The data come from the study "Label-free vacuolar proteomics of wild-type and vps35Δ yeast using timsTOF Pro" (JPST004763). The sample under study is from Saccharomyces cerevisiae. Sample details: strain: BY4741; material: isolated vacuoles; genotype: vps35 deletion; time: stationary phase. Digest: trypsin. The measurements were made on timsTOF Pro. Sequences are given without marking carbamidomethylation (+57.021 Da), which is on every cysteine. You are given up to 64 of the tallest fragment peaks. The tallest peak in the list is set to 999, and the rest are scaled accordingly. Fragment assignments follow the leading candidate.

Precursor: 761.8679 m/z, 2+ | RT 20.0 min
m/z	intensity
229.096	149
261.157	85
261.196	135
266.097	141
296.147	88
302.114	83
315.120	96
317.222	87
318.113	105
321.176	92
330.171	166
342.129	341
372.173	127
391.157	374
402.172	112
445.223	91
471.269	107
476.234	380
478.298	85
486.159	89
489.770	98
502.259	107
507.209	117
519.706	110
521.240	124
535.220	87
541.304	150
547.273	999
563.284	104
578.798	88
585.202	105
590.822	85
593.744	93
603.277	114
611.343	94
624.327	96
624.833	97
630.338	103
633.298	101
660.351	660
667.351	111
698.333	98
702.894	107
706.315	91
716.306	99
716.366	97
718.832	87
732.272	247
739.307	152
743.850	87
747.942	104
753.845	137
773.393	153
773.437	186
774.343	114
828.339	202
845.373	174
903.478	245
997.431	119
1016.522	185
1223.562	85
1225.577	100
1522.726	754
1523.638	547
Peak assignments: 476.234 [y4], 547.273 [y5], 660.351 [y6], 773.437 [y7], 1016.522 [y9], 507.209 [b4], 330.171 [y3-NH3], 342.129 [b3-H2O], 732.272 [b6-H2O], 845.373 [b7-H2O], 1522.726 [precursor], 391.157 [internal EFN]
What it could be:
1) ETEFNELLAEAEK (prob. 90%)
Mods: none | Elemental formula: C66H103N15O26 | Theoretical neutral mass: 1521.7199 Da | Intensity explained: 43% | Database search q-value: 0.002 | Taxon: Saccharomyces cerevisiae